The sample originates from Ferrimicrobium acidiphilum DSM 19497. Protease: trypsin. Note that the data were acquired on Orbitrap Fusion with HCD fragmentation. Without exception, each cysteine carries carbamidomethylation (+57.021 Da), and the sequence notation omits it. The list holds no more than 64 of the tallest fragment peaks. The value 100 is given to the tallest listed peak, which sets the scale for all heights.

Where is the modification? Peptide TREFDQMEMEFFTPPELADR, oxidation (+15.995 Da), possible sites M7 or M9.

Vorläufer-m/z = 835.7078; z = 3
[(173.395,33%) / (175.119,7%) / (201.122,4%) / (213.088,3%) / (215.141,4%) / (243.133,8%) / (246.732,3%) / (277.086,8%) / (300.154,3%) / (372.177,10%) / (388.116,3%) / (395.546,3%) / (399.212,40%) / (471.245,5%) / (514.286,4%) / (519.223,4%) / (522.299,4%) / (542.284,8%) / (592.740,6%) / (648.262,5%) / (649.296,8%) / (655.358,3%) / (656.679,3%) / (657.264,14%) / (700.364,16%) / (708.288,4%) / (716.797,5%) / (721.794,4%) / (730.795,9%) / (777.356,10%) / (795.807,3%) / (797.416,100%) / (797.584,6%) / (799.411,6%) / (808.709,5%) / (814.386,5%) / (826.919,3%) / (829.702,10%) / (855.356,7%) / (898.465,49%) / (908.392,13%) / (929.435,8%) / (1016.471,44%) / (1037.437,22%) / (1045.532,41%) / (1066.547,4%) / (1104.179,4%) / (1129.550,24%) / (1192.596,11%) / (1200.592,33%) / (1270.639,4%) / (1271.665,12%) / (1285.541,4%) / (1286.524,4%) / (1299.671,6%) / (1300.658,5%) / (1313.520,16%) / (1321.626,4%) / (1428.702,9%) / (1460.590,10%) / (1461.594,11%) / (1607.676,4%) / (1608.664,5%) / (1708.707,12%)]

It is M9, and not M7, that fits b8²⁺ at 519.223, b7 at 908.392 and b8 at 1037.437. Localized to M9: TREFDQMEM(ox)EFFTPPELADR.

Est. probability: 99%
Fragment matches:
797.416 → y7
898.465 → y8
1045.532 → y9
399.212 → y7²⁺
1037.437 → b8
700.364 → y6
1313.520 → b10
657.264 → b10²⁺
908.392 → b7
1708.707 → b13
1461.594 → b11 iso1
1192.596 → y10
777.356 → b6
1460.590 → b11
829.702 → precursor-H2O³⁺
730.795 → b11²⁺
649.296 → b5
277.086 → int EM(ox)
175.119 → y1
592.740 → b9²⁺
648.262 → b10-H2O²⁺
1321.626 → y11
721.794 → b11-H2O²⁺
519.223 → b8²⁺
300.154 → int LAD
795.807 → b12-NH3²⁺
Another precursor seems to contribute: LEEVALSDEYFISR/2 at m/z 835.92, with b2 243.133, b3 372.177, b4 471.245, b5 542.284, y7 929.435, y8 1016.471, y9 1129.550, y10 1200.592, y12 1428.702